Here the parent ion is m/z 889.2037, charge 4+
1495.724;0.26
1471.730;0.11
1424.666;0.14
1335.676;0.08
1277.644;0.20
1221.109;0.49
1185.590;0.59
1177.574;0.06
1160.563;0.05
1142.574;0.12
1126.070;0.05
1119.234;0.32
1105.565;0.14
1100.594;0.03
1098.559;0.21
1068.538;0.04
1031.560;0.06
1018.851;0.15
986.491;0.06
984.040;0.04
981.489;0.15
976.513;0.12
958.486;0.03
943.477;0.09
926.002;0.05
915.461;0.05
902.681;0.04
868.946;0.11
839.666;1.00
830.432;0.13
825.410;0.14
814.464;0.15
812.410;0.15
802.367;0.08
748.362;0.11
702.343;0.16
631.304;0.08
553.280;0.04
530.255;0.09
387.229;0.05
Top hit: VVPGFLGGSADLASSNMTLLKAFGDFQKATPEER
Chance of being right: 0.90
Molecular formula: C158H249N41O50S; Monoisotopic mass: 3552.7923 Da; Mass error: -1.8 ppm; Bonds covered: 16 of 33; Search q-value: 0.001; Stretches of unproven order: P3-F5, L6-D11, N16-L19, F23-D25, P31-R34
Annotated peaks: 530.255 y4+ | 553.280 y9++ | 631.304 y5+ | 702.343 y6+ | 748.362 y13++ | 812.410 y14++ | 830.432 y7+ | 839.666 y32++++ | 868.946 y15++ | 958.486 y8+ | 1018.851 y29+++ | 1098.559 y19++ | 1105.565 y9+ | 1119.234 y32+++ | 1185.590 y21++ | 1221.109 y22++ | 1277.644 y23++ | 1424.666 y12+ | 1495.724 y13+

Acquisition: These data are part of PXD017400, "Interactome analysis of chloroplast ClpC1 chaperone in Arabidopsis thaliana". The material is from Arabidopsis thaliana. In vivo substrate trapping of the chloroplast chaperone CLPC1 in Arabidopsis thaliana. Rosette leaf extracts from plants expressing STREPII-tagged CLPC1 wild type or a Walker B trap mutant were affinity purified and analysed by gel-slice LC-MS/MS to find enriched interactors. Sample details: material: rosette leaf, StrepTactin affinity eluate. Protease used: trypsin. The data come from Q Exactive.